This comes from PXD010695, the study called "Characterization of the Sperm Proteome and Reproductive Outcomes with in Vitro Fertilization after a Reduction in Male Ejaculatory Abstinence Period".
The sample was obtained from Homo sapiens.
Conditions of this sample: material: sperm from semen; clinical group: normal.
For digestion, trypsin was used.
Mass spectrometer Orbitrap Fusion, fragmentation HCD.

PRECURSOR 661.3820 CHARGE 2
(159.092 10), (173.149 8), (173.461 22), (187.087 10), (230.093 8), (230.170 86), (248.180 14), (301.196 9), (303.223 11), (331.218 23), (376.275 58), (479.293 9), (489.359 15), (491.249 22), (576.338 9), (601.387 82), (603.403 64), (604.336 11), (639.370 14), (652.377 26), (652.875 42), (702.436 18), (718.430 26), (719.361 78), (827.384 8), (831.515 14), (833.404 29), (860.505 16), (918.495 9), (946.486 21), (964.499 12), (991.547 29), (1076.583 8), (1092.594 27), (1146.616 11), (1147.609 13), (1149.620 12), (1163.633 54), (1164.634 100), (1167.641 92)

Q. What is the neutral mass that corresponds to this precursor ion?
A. The value is 1320.749 Da, the product of (m/z − 1.00728) and 2.

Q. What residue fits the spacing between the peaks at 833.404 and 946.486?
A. The two peaks differ by 113.082; this matches leucine or isoleucine (L/I), residue mass 113.084.

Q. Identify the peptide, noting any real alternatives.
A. (tmt)-TC(cam)LDNLK(tmt)
Estimated confidence: 99%

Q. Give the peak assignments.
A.
mz,ion
376.28,y1+
489.36,y2+
603.40,y3+
718.43,y4+
831.52,y5+
991.55,y6+
331.22,b1+
491.25,b2+
604.34,b3+
719.36,b4+
833.40,b5+
946.49,b6+
303.22,a1+
576.34,a3+
918.50,a6+
652.38,precursor-H2O++
230.17,cleaved tag